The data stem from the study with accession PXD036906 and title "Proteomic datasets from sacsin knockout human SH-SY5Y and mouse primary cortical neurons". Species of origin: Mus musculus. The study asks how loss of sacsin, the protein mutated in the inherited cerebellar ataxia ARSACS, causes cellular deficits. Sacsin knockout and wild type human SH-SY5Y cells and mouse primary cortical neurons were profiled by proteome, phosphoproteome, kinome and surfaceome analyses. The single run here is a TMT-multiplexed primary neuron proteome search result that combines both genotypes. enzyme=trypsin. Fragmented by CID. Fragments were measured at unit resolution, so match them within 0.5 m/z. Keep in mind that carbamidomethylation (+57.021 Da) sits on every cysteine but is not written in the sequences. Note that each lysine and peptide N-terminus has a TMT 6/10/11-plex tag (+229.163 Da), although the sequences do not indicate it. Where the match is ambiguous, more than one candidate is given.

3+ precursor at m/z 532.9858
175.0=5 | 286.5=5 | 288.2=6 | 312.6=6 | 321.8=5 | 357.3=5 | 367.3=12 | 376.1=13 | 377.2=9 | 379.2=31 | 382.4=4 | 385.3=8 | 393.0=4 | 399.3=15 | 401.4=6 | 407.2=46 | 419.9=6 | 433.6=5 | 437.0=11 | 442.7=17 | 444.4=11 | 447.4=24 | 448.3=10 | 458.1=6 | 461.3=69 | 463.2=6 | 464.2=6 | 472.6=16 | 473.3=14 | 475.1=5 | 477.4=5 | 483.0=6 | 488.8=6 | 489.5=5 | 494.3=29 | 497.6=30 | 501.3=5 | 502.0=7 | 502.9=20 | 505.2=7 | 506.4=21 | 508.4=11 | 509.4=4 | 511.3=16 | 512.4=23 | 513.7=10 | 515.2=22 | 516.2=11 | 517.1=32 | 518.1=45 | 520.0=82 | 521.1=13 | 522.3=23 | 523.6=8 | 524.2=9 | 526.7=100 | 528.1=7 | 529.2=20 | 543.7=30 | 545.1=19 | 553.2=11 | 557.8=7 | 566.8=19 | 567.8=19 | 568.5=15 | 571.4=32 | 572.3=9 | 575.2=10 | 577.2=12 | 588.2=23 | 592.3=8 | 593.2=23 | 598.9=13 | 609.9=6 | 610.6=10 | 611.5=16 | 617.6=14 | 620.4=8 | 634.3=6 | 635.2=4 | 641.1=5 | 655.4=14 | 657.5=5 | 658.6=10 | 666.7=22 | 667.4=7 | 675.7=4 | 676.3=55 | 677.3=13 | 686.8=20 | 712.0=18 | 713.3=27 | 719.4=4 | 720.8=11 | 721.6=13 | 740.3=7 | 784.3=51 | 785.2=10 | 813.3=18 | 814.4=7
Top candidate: TITPAAHFQLLR 99%
Mods: only the fixed ones
Calculated monoisotopic mass: 1595.9351 Da
Precursor mass error: +0.3 ppm
Intensity explained: 34%
Bond coverage: 9 of 11
Stretches of unproven order: T1-I2, P4-A5
Labelled peaks: 526.7 [y9(2+)] | 461.3 [b7(2+)] | 676.3 [y5] | 784.3 [b6] | 407.2 [y6(2+)] | 517.1 [a3] | 713.3 [b5] | 529.2 [y4] | 545.1 [b3] | 712.0 [b11(2+)] | 813.3 [y6] | 442.7 [y7(2+)] | 655.4 [b10(2+)] | 598.9 [b9(2+)] | 677.3 [y5 13C] | 577.2 [y10(2+)] | 785.2 [b6 13C] | 814.4 [y6 13C] | 288.2 [y2] | 175.0 [y1]